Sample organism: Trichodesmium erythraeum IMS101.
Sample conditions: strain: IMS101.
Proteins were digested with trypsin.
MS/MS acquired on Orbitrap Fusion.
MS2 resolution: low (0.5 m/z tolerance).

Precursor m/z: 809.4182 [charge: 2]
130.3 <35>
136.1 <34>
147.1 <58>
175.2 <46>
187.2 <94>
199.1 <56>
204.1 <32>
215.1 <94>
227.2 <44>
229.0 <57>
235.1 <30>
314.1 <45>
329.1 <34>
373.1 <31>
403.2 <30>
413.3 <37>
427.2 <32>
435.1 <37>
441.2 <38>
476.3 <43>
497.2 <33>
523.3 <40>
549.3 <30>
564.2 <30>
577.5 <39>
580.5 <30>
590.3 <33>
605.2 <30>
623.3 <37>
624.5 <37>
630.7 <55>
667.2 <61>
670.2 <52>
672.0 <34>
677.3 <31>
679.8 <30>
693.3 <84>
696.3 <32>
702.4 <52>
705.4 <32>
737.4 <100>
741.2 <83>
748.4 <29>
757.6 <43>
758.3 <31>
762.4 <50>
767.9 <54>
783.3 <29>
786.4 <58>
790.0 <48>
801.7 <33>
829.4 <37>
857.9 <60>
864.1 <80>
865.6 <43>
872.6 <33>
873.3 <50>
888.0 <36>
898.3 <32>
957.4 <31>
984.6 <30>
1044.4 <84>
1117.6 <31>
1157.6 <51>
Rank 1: TIVFISHDMQEGLK - near certain
Modifications: none
Chemical formula: C72H116N18O22S
Calculated monoisotopic mass: 1616.8232 Da
Share of listed intensity explained: 20%
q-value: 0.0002
Organism: Trichodesmium erythraeum
Precursor neutral mass: 1616.822 Da
Peak annotations: {"147.1": "y1", "187.2": "a2", "215.1": "b2", "314.1": "b3", "679.8": "b12^2", "702.4": "y12^2", "705.4": "y6", "957.4": "y8", "1044.4": "y9", "1157.6": "y10"}